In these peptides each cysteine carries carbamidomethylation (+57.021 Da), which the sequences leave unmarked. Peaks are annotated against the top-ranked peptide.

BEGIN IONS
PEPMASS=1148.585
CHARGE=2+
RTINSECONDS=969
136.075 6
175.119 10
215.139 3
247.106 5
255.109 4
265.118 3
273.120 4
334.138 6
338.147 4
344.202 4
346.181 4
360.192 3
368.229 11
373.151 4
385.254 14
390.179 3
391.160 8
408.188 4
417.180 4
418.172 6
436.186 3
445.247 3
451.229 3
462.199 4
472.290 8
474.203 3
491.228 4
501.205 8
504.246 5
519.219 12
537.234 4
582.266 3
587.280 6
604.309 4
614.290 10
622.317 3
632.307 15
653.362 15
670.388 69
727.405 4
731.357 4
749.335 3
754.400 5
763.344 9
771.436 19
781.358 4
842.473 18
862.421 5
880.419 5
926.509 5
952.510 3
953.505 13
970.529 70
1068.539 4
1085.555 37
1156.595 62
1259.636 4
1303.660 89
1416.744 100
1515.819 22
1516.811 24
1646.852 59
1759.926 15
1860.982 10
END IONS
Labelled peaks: 175.119 -> y1+ +R, 385.254 -> y3+ +PI, 472.290 -> y4+ +S, 670.388 -> y6+ +PT, 771.436 -> y7+ +T, 842.473 -> y8+ +A, 970.529 -> y9+ +Q, 1085.555 -> y10+ +D, 1156.595 -> y11+ +A, 1303.660 -> y12+ +F, 1416.744 -> y13+ +L, 1515.819 -> y14+ +V, 1646.852 -> y15+ +M, 1759.926 -> y16+ +I, 1860.982 -> y17+ +T, 273.120 -> b4+, 436.186 -> b5+ +Y, 537.234 -> b6+ +T, 781.358 -> b8+ +IM, 880.419 -> b9+ +V, 368.229 -> y3-NH3+, 653.362 -> y6-NH3+, 754.400 -> y7-NH3+, 952.510 -> y9-H2O+, 953.505 -> y9-NH3+, 1068.539 -> y10-NH3+, 255.109 -> b4-H2O+, 418.172 -> b5-H2O+, 519.219 -> b6-H2O+, 632.307 -> b7-H2O+, 763.344 -> b8-H2O+, 862.421 -> b9-H2O+, 408.188 -> a5+, 215.139 -> int. TI, 247.106 -> int. YT-H2O, 265.118 -> int. YT, 334.138 -> int. FAD, 344.202 -> int. IMV, 346.181 -> int. TIM, 445.247 -> int. TIMV, 462.199 -> int. FADQ, 136.075 -> imm. Y, 1516.811 -> y14+ isotope
Call: GAGSYTIMVLFADQATPTSPIR, probability 99%
Theoretical neutral mass: 2295.1569 Da
Matched intensity: 89%
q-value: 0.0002
Neutral mass: 2295.155 Da
Order not shown by the fragments: G1-S4, P17-T18, P20-I21

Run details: Protease for the digest: trypsin. Instrument | Orbitrap Fusion Lumos.